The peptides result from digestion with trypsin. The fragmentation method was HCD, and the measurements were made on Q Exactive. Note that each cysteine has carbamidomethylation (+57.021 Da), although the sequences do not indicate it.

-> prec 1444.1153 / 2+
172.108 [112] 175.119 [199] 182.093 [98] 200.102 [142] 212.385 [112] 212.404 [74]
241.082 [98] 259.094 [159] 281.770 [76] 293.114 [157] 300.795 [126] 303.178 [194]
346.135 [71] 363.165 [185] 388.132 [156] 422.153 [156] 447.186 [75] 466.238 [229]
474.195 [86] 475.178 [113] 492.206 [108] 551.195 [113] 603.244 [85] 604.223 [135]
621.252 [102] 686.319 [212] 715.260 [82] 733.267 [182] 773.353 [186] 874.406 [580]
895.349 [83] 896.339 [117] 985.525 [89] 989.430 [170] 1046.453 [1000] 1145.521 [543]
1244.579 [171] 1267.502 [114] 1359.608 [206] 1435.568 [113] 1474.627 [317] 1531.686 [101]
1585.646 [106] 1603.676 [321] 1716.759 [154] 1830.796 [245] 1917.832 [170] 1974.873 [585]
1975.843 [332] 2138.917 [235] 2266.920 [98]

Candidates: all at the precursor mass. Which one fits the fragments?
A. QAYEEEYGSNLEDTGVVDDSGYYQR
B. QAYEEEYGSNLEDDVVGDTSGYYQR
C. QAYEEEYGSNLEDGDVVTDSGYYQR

Candidate B. How many b and y ions match? 16 for A, 21 for B and 18 for C.

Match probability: 99%
Fragment matches:
* 1046.45 = y9
* 1974.87 = y18
* 874.41 = y7
* 1145.52 = y10
* 1603.68 = y14
* 1474.63 = y13
* 1830.80 = y16
* 466.24 = y3
* 686.32 = y5
* 1359.61 = y12
* 175.12 = y1
* 303.18 = y2
* 773.35 = y6
* 363.17 = b3
* 733.27 = b6-NH3
* 1244.58 = y11
* 989.43 = y8
* 1917.83 = y17
* 259.09 = EE internal
* 293.11 = YE internal
* 422.15 = YEE internal
* 388.13 = EEE internal
* 1716.76 = y15
* 200.10 = b2
* 604.22 = b5-NH3
* 896.34 = b7-NH3
* 1267.50 = b11-NH3
* 1435.57 = precursor-NH3++
* 551.20 = YEEE internal
* 475.18 = b4-NH3
* 172.11 = a2
* 492.21 = b4
* 1585.65 = y14-H2O
* 621.25 = b5
* 2266.92 = y20
* 241.08 = EE-H2O internal
* 182.09 = b2-H2O
* 474.20 = b4-H2O
* 603.24 = b5-H2O
* 895.35 = b7-H2O
* 346.14 = b3-NH3